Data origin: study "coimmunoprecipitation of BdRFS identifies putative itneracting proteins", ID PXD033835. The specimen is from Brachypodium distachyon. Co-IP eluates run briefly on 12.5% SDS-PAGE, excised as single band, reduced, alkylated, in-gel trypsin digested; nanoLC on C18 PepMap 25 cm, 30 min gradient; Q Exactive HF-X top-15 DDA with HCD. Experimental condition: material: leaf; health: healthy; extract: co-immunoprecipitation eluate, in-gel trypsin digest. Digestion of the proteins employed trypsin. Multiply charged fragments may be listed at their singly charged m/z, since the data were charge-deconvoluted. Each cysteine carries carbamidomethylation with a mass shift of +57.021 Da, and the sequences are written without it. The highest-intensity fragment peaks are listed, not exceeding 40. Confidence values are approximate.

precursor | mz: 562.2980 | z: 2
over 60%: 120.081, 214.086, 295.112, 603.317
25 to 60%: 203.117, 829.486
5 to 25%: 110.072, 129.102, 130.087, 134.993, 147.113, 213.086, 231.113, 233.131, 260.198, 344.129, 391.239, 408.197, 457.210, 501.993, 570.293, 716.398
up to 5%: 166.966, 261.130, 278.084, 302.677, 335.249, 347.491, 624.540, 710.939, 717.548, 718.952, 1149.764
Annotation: 147.113 [y1], 260.198 [y2], 391.239 [y3], 603.317 [y5], 716.398 [y6], 829.486 [y7], 295.112 [b2], 408.197 [b3], 129.102 [y1-H2O], 130.087 [y1-NH3], 231.113 [b2-CH4SO], 213.086 [PD internal], 233.131 [M[Oxidation]I-CO internal], 261.130 [M[Oxidation]I internal], 344.129 [PDM internal], 457.210 [IPDM internal], 120.081 [F immonium]
Sequence: FM[Oxidation]IIPDMLK, probability 99%
Chemical formula: C52H86N10O13S2
Error: -0.2 ppm
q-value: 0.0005
Order not fixed by the main ion series: F1-M2, P5-D6